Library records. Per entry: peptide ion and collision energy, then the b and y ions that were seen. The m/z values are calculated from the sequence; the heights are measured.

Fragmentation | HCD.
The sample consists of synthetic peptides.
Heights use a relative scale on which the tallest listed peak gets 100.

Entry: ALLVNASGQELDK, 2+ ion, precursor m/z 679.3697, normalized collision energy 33
BEGIN PEAKS
147.113|13 y1
185.128|70 b2
262.140|8 y2
298.213|79 b3
375.224|9 y3
397.281|7 b4
504.266|7 y4
582.361|4 b6
632.325|3 y5
689.346|20 y6
776.378|52 y7
847.416|39 y8
961.458|100 y9
1060.527|44 y10
1173.611|18 y11
1211.627|3 b12
END PEAKS

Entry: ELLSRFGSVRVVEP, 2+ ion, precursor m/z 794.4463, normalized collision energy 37
BEGIN PEAKS
116.071|46 y1
243.134|66 b2
245.113|4 y2
356.218|4 b3
573.325|67 y10^2
599.351|22 y5
616.841|10 y11^2
622.859|11 b11^2
672.393|24 b12^2
673.383|8 y12^2
698.420|6 y6
729.925|39 y13^2
736.915|100 b13^2
746.420|79 b6
785.452|73 y7
842.473|30 y8
890.473|6 b8
989.541|67 y9
END PEAKS

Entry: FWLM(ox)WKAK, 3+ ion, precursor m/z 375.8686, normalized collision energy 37
BEGIN PEAKS
147.113|100 y1
218.150|74 y2
334.155|29 b2
346.245|82 y3
532.324|29 y4
679.360|28 y5
END PEAKS

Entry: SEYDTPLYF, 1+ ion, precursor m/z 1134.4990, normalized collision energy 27
BEGIN PEAKS
217.082|15 b2
329.150|49 y2
380.145|20 b3
442.234|4 y3
495.172|7 b4
539.286|100 y4
596.220|26 b5
640.334|11 y5
693.273|7 b6
806.357|16 b7
969.420|16 b8
END PEAKS

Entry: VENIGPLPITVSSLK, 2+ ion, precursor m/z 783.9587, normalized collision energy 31
BEGIN PEAKS
147.113|2 y1
229.118|33 b2
260.197|1 y2
343.161|71 b3
347.229|2 y3
422.761|4 y8^2
434.261|10 y4
456.245|5 b4
479.303|1 y9^2
513.267|3 b5
527.829|1 y10^2
533.329|5 y5
556.340|1 y11^2
610.320|1 b6
612.882|1 y12^2
634.377|13 y6
723.404|1 b7
747.461|3 y7
844.514|51 y8
957.598|4 y9
1054.651|53 y10
1111.672|100 y11
1224.756|10 y12
1338.799|5 y13
END PEAKS

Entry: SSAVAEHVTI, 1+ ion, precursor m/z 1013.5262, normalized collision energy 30
BEGIN PEAKS
246.108|7 b3
345.177|6 b4
416.214|7 b5
469.277|28 y4
545.257|13 b6
598.320|14 y5
669.357|6 y6
682.315|100 b7
768.425|6 y7
781.384|83 b8
882.432|26 b9
END PEAKS

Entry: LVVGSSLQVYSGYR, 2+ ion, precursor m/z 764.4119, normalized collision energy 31
BEGIN PEAKS
175.119|34 y1
213.160|100 b2
312.228|7 b3
369.250|15 b4
395.204|16 y3
482.236|22 y4
543.314|8 b6
645.299|56 y5
658.336|19 y12^2
744.367|32 y6
872.426|53 y7
985.510|17 y8
1072.542|32 y9
1159.574|18 y10
1216.596|78 y11
1315.664|59 y12
END PEAKS

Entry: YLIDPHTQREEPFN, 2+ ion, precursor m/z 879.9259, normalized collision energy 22
BEGIN PEAKS
277.155|26 b2
377.182|39 y3
390.239|5 b3
505.266|36 b4
579.270|4 y9^2
627.797|100 y10^2
685.310|28 y11^2
691.839|8 b11^2
739.377|8 b6
740.365|6 b12^2
741.852|22 y12^2
791.368|5 y6
798.394|5 y13^2
813.899|38 b13^2
840.425|4 b7
919.427|4 y7
968.484|4 b8
1020.474|8 y8
1253.627|3 b10
1254.586|43 y10
1369.613|8 y11
1382.670|24 b11
END PEAKS

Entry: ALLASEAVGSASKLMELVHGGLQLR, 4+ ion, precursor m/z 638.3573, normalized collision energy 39
BEGIN PEAKS
175.119|34 y1
185.128|100 b2
288.203|8 y2
298.213|28 b3
390.727|50 y7^2
440.262|6 y8^2
586.367|13 y5
599.333|9 y17^3
626.845|7 y11^2
632.356|10 y18^3
643.389|80 y6
656.035|10 y19^3
656.361|11 b7
683.387|15 y12^2
747.435|11 y13^2
780.448|84 y7
790.951|11 y14^2
826.469|8 y15^2
869.985|9 y16^2
879.516|32 y8
898.496|50 y17^2
899.483|26 b10
948.030|18 y18^2
983.549|8 y19^2
992.600|16 y9
1121.643|20 y10
1252.683|28 y11
1365.767|19 y12
END PEAKS